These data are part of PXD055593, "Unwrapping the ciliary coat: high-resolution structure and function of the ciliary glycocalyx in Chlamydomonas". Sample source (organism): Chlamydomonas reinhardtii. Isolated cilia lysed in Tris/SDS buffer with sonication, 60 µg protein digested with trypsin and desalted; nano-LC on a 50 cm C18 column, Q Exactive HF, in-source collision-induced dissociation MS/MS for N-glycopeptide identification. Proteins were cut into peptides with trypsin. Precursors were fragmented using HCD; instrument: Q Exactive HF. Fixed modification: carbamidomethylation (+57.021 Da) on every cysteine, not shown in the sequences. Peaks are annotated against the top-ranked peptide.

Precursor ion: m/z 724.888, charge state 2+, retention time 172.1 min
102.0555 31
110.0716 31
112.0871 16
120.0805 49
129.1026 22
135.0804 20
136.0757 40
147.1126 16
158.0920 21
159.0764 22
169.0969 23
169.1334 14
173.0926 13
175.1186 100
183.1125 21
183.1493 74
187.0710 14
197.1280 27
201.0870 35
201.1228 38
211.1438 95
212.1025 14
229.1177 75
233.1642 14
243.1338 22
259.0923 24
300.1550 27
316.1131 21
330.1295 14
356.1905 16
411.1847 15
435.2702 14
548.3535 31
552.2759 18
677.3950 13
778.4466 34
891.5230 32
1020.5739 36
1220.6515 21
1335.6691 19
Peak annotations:
175.1186,y(1)+
435.2702,y(3)+
548.3535,y(4)+
677.3950,y(5)+
778.4466,y(6)+
891.5230,y(7)+
1020.5739,y(8)+
1220.6515,y(10)+
1335.6691,y(11)+
229.1177,b(2)+
300.1550,b(3)+
158.0920,y(1)-NH3+
411.1847,b(4)-H2O+
201.1228,a(2)+
159.0764,int. DA-CO
173.0926,int. AE-CO
187.0710,int. DA
201.0870,int. AE
243.1338,int. EL
259.0923,int. EE
316.1131,int. DAE
330.1295,int. AEE
102.0555,imm E
112.0871,imm R-NH3
120.0805,imm F
Top candidate: IDAEELTELFLR (prob. 99%)
PTMs: none
Theoretical neutral mass: 1447.7559 Da
Intensity explained: 62%
Protein: Outer dynein arm-docking complex protein DC3 (ODA14, Q7Y0H2)
Position in protein: 34-45